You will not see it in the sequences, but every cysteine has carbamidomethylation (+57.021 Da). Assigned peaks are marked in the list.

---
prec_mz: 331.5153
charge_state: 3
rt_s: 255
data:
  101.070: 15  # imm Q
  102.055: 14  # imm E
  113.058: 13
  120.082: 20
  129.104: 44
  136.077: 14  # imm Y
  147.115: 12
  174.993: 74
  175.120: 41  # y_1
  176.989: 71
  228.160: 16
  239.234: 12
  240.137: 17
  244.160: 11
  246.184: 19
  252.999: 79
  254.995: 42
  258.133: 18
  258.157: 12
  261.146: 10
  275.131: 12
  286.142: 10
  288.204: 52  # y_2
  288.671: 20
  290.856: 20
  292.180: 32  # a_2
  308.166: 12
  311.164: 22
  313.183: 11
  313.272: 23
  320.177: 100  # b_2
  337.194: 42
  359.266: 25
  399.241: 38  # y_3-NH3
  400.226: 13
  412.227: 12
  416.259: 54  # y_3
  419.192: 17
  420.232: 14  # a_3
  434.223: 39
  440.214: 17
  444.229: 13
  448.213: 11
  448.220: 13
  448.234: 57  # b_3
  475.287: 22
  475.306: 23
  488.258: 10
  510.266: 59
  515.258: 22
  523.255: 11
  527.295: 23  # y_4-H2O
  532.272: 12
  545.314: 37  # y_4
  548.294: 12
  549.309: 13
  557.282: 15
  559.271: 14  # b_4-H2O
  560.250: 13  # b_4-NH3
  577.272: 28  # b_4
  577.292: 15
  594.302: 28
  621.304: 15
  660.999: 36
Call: RYQEQIR
Estimated probability: 0.98
Molecular formula: C42H69N15O13
Calculated monoisotopic mass: 991.5199 Da
Explained intensity: 33%
Bonds covered: 5 of 6
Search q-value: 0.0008
Precursor neutral mass: 991.524 Da
Residues whose order the peaks leave open: R1-Y2

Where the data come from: Taxonomy: Strongyloides stercoralis. The sample: material: infective third-stage larvae (iL3); time: 3 days agar plate culture; extract: RapiGest SF in TEAB lysate, tryptic digest. Protease: trypsin. Analysis was carried out on TripleTOF 5600.